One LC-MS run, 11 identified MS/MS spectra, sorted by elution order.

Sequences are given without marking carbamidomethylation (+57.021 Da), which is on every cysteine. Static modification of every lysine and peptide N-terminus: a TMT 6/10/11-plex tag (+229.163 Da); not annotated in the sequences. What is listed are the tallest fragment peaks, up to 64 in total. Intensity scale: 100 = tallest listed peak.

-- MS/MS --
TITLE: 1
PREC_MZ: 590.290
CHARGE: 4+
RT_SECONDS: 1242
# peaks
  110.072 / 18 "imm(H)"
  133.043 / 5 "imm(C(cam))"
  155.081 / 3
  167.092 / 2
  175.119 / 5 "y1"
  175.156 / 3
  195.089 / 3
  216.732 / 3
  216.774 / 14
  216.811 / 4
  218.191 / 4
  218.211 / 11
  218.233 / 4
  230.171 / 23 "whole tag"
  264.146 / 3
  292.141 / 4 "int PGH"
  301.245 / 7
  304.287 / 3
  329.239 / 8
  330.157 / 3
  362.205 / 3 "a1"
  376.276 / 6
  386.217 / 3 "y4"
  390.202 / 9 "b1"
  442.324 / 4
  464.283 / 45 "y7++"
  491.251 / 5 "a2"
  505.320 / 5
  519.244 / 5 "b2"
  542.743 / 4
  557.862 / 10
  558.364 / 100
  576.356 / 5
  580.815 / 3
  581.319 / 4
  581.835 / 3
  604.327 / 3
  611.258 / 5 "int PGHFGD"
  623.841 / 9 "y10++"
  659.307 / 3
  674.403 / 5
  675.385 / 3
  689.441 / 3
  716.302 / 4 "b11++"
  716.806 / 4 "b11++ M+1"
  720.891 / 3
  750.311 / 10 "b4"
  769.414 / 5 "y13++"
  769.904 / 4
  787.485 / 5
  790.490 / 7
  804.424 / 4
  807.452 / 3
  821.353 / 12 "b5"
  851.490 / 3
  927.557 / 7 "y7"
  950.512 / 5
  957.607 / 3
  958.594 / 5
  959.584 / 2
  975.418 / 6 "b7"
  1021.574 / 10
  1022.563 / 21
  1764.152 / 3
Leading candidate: CEACAPGHFGDPSKPGGR - good
Cleavages seen: 9 of 17
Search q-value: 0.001

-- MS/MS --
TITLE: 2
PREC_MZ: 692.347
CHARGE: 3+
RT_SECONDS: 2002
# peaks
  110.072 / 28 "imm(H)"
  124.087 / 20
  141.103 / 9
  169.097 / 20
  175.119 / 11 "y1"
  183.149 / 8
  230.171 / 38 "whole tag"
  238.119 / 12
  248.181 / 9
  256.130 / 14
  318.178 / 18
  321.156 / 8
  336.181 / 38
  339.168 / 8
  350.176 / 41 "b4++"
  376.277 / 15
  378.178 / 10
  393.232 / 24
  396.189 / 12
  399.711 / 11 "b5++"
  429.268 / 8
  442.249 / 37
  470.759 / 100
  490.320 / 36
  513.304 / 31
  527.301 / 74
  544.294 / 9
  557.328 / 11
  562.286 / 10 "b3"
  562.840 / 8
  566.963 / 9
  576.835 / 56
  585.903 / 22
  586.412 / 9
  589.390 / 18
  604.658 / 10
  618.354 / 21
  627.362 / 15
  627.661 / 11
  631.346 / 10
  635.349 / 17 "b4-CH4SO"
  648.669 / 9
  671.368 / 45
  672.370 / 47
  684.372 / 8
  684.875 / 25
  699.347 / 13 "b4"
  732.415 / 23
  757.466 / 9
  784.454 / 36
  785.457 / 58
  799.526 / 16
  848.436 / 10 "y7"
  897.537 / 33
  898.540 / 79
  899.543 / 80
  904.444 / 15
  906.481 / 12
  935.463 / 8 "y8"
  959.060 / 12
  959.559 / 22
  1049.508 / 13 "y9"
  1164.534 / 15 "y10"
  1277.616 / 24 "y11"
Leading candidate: M[Oxidation]ANHVLDNSGEWSLTR - good
Cleavages seen: 8 of 15
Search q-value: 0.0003

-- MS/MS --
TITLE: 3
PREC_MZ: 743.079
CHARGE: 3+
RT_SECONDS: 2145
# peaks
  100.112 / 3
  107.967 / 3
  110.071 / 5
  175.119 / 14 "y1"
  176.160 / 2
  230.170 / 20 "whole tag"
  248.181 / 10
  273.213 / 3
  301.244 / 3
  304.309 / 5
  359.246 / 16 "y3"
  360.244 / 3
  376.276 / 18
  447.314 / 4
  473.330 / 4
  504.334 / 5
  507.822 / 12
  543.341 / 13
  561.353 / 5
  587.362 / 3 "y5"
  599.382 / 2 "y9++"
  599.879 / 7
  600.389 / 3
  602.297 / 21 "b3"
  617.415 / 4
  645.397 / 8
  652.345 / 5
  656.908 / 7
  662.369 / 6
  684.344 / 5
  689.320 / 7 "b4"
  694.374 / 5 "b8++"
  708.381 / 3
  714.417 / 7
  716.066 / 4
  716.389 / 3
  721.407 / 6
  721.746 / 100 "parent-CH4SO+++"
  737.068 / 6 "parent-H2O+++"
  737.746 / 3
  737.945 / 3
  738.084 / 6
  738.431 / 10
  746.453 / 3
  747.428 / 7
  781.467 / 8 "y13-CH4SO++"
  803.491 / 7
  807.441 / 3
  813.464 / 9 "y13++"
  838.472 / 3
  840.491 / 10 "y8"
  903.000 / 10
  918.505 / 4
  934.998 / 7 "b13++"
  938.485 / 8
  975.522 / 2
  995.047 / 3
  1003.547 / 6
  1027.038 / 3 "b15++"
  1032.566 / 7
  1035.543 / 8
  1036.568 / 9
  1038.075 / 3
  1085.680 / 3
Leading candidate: EQDSPPM[Oxidation]KPGVLDAIR - good
Cleavages seen: 7 of 15
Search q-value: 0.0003

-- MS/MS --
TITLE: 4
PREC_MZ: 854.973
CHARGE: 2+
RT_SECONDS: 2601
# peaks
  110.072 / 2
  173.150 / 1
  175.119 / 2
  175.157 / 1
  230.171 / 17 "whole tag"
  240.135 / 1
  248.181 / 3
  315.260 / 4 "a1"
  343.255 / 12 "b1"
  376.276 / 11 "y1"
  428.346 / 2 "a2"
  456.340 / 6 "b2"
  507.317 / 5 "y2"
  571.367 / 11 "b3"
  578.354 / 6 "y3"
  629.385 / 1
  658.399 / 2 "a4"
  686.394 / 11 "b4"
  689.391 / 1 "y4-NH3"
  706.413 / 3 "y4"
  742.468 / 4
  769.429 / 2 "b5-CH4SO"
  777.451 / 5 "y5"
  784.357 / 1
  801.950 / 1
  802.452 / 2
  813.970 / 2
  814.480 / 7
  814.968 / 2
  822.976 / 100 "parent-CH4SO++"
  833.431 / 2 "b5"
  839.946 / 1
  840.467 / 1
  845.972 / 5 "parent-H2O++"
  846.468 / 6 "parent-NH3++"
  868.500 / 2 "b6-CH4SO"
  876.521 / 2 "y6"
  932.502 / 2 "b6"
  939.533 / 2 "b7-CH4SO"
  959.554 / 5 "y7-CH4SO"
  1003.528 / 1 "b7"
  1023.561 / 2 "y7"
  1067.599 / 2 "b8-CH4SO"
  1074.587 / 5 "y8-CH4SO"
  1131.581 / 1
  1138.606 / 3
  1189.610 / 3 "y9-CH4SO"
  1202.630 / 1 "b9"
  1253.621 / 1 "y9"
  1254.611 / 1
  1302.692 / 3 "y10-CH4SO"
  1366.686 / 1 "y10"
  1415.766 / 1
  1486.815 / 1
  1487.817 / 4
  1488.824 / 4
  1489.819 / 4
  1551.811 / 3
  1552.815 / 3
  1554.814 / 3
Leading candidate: LIDDM[Oxidation]VAQAMK - firm
Cleavages seen: 10 of 10
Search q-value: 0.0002

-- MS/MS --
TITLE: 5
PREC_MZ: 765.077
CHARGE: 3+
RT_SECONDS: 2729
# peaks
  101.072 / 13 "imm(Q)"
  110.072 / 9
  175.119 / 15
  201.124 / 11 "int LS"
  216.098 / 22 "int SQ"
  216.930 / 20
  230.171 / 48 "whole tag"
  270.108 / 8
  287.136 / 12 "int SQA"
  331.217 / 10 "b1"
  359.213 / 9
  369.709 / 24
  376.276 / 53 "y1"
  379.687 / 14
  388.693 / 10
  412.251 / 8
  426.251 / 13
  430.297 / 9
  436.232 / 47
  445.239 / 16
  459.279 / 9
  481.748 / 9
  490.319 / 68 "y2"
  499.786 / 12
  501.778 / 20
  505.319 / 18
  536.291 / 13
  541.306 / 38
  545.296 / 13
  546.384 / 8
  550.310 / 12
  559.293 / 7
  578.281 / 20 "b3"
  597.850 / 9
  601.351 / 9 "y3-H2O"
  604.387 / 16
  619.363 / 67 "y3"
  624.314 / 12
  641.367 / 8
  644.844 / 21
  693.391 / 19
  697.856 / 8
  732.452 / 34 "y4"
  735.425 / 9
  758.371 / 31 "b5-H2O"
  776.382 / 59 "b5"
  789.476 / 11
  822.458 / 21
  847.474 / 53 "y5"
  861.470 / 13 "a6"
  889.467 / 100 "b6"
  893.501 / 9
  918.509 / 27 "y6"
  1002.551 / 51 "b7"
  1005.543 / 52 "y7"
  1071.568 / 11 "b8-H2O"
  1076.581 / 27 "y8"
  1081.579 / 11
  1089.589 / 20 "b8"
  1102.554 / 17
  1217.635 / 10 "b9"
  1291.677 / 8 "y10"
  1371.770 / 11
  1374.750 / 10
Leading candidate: TCSPTILSQASADLENK - firm
Cleavages seen: 14 of 16
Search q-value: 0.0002
Another precursor seems to contribute: VNTHGIFTISTASMVEK, 3+, precursor 765.09. Ions: y2 505.32, y3 604.39, y4 735.43, y5 822.46, y6 893.50, y8 1081.58

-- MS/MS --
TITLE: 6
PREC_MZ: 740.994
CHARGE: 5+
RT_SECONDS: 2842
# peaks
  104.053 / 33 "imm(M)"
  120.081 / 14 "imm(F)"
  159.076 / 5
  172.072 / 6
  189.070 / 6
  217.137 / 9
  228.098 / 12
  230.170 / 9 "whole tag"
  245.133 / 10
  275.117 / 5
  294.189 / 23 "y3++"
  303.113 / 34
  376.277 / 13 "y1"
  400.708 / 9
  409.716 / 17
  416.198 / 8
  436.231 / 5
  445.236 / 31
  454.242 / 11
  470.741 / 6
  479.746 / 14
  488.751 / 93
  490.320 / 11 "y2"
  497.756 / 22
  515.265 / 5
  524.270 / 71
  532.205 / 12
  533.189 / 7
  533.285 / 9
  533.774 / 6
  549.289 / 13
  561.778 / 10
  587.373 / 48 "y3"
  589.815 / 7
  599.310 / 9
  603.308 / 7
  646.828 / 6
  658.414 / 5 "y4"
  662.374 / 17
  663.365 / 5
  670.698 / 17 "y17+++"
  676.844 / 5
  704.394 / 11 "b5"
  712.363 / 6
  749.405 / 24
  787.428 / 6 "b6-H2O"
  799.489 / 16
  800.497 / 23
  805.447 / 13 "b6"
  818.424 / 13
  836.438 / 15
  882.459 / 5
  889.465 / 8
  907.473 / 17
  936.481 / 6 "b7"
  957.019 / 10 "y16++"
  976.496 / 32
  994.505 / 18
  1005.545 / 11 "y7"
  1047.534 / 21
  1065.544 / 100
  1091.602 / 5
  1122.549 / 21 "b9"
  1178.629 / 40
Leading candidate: FGQAATMEGIGAIGGTPPAFNRPAPGAEFAPNK - good
Cleavages seen: 11 of 32
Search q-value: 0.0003

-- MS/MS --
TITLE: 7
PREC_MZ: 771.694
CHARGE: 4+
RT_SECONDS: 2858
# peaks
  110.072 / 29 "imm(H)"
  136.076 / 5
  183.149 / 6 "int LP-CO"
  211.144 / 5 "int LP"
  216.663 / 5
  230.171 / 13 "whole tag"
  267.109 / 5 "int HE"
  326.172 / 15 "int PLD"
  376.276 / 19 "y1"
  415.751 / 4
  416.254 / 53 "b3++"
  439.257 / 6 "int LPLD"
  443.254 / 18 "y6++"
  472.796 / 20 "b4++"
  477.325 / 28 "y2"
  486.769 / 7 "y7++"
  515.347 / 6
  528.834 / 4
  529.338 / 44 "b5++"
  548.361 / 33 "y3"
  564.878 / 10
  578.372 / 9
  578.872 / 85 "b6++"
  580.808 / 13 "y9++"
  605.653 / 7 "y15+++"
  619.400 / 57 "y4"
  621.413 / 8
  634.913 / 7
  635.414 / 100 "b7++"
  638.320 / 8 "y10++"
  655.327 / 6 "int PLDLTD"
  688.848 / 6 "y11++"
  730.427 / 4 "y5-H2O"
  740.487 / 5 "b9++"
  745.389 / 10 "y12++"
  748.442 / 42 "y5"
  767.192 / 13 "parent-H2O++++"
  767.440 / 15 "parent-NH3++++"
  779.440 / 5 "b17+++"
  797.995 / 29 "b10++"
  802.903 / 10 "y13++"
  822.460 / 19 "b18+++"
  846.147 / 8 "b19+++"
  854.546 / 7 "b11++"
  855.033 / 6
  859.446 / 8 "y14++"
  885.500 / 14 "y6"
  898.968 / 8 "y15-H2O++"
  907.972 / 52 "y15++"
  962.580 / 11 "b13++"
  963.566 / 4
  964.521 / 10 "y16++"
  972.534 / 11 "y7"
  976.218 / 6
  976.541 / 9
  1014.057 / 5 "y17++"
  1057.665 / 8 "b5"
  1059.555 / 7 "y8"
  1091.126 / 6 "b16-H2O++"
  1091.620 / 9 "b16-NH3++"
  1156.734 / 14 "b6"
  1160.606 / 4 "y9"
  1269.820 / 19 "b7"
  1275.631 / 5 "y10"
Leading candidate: EKDILVLPLDLTDTSSHEAATK - firm
Cleavages seen: 19 of 21
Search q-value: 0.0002

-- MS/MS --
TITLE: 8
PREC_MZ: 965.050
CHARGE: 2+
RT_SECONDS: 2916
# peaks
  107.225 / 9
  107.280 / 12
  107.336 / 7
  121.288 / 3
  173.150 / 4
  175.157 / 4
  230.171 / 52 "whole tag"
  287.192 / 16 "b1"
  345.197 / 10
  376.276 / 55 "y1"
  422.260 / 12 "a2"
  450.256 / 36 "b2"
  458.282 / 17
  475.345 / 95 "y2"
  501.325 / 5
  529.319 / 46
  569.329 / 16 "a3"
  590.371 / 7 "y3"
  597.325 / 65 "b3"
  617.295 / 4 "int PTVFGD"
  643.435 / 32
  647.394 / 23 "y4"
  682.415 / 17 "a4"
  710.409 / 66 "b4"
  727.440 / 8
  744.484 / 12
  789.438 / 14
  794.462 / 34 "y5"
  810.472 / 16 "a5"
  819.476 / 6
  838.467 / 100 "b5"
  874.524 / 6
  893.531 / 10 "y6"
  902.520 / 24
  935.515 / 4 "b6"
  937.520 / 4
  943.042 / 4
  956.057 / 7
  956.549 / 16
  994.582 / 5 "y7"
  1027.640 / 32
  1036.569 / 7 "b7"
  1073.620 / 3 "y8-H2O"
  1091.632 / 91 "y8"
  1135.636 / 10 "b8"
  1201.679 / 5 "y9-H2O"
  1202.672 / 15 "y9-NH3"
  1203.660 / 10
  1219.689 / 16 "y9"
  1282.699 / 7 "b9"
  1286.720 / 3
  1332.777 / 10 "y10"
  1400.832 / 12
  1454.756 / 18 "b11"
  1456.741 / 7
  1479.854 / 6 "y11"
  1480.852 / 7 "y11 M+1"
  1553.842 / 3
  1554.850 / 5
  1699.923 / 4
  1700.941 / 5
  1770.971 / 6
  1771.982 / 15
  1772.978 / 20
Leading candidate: GYFIQPTVFGDVK - firm
Cleavages seen: 12 of 12
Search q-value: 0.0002
Another precursor seems to contribute: DLAPYLPSVTPGLK, 2+, precursor 965.08. Ions: b2 458.28, b3 529.32, y4 643.44, y5 744.48, b5 789.44, b6 902.52, y8 1027.64, b10 1286.72, y11 1400.83

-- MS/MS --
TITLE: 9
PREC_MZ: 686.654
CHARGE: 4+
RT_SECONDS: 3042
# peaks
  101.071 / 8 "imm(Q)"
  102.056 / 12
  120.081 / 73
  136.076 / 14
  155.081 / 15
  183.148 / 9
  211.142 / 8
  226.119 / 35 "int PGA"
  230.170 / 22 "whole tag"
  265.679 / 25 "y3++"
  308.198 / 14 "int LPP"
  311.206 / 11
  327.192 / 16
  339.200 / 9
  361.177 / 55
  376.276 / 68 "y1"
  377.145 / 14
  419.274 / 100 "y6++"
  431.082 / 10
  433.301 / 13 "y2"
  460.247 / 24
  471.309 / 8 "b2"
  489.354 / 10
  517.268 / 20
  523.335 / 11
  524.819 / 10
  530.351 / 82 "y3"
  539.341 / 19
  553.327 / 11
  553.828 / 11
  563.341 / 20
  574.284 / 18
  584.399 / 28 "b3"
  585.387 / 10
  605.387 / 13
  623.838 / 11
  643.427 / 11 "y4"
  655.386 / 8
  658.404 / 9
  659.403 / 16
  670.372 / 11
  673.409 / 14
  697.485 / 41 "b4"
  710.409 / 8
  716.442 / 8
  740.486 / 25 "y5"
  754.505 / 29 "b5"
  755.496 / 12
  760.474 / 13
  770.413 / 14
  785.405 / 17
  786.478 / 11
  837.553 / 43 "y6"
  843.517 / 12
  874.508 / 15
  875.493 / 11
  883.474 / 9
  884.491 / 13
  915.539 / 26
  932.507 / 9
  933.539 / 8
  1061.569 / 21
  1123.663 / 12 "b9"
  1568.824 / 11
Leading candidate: QILLGPNTGLSGGMPGALPPLPGK - good
Cleavages seen: 11 of 23
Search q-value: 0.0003

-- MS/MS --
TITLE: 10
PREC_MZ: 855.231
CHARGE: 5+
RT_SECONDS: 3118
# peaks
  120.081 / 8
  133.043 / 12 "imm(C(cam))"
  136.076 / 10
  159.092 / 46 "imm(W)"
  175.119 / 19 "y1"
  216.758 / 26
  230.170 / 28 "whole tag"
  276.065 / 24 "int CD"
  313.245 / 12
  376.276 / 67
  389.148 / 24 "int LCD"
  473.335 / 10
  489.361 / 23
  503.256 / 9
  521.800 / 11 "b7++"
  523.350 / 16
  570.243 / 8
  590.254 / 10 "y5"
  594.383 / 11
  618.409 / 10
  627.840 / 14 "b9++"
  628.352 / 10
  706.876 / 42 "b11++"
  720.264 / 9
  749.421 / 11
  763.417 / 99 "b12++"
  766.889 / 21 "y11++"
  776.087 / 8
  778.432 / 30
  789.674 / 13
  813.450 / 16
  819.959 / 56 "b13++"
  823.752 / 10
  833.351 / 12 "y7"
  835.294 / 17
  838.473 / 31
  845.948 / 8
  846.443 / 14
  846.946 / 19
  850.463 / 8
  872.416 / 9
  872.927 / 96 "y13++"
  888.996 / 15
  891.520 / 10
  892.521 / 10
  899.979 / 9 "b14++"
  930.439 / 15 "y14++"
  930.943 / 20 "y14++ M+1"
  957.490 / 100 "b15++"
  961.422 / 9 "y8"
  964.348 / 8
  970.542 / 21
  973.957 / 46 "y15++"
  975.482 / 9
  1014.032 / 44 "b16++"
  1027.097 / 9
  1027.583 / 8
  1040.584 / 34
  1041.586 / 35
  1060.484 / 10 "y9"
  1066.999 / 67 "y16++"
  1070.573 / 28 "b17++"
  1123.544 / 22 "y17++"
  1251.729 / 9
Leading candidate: IMRPTDVPDTGLLCDLLWSDPDKDVQGWGENDR - firm
Cleavages seen: 18 of 32
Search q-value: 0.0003

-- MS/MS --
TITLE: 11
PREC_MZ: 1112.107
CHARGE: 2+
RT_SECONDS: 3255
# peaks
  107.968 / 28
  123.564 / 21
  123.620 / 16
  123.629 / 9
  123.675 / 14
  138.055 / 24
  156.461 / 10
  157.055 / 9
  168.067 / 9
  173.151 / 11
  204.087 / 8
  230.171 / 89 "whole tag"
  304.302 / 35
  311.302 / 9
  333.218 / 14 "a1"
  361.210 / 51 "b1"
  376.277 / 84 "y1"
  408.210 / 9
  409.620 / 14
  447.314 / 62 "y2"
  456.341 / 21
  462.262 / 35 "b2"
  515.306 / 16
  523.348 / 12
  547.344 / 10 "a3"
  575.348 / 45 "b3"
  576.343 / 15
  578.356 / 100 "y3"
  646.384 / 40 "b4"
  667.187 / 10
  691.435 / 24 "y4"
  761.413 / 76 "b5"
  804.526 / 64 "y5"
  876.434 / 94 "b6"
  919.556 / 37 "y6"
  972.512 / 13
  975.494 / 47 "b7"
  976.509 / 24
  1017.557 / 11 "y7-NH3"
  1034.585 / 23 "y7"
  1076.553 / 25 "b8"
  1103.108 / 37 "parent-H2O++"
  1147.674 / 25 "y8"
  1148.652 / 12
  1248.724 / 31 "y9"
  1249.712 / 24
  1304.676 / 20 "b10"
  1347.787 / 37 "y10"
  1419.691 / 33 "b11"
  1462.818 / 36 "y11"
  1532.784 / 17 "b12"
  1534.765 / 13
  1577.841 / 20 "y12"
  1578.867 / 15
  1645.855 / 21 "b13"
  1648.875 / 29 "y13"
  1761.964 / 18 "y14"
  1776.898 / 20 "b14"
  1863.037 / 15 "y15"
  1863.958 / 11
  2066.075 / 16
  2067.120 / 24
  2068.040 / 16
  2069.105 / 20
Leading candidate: MTLADDVTLDDLIMAK - firm
Cleavages seen: 15 of 15
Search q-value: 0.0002

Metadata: Derived from Rattus norvegicus. The sample: material: adenohypophysis; multiplexed conditions: negative control and GnRH (gonadorelin) treated. The proteins underwent trypsin digestion. Spectra from Q Exactive HF, fragmentation method HCD.